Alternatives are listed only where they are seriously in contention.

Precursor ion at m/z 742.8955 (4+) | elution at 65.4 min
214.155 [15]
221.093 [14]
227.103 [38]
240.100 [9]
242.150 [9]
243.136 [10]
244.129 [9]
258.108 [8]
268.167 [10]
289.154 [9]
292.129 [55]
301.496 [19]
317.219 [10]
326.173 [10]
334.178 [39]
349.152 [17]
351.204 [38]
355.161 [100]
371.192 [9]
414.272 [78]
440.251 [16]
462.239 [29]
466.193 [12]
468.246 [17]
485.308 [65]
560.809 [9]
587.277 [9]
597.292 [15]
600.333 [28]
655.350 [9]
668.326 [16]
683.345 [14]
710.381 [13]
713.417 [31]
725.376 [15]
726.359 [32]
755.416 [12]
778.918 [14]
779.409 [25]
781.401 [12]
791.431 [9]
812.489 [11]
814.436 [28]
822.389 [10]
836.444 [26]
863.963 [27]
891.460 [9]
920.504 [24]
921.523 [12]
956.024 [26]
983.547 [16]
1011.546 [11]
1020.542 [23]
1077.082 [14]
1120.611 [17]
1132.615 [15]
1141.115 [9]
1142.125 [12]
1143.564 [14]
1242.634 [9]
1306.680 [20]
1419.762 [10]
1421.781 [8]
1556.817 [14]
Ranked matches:
#1 LGYQPEQIEAIVAHIADHGNVIDAPGLK | secure
Modified residues: none | Error: +2.5 ppm | Matched intensity: 75% | Backbone bonds with an ion: 20 of 27 | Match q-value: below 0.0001 | Source protein: Vitamin B12-dependent ribonucleotide reductase (OGH68_27705, A0ABY6ICZ3) | Protein positions: 601-628 | Organism: Streptomyces peucetius | Measured neutral mass: 2967.553 Da | Residues whose order the peaks leave open: L1-Y3, P5-E6, A16-D17, G19-N20, G26-K28
Ion assignments:
  214.155 QI-CO internal
  221.093 GY internal
  227.103 PE internal
  240.100 EQ-H2O internal
  242.150 QI internal
  243.136 IE internal
  258.108 EQ internal
  268.167 PGL internal
  292.129 YQ internal
  317.219 y_3
  334.178 b_3
  349.152 GYQ internal
  355.161 QPE internal
  371.192 EQI internal
  414.272 y_4
  462.239 b_4
  468.246 PEQI internal
  485.308 y_5
  560.809 y_11 2+
  597.292 PEQIE internal
  600.333 y_6
  668.326 PEQIEA internal
  710.381 y_14 2+
  713.417 y_7
  778.918 y_15 2+
  812.489 y_8
  814.436 y_16 2+
  836.444 y_24 3+
  863.963 y_17 2+
  920.504 y_18 2+
  956.024 y_19 2+
  983.547 y_10
  1011.546 y_20-H2O 2+
  1020.542 y_20 2+
  1077.082 y_21 2+
  1120.611 y_11
  1132.615 y_22-NH3 2+
  1141.115 y_22 2+
  1242.634 b_11
  1306.680 y_13
  1419.762 y_14
  1556.817 y_15

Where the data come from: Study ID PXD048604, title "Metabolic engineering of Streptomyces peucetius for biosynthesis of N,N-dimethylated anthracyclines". The sample originates from Streptomyces peucetius subsp. caesius. Proteolysis: trypsin. Spectra from Q Exactive HF, fragmentation method HCD.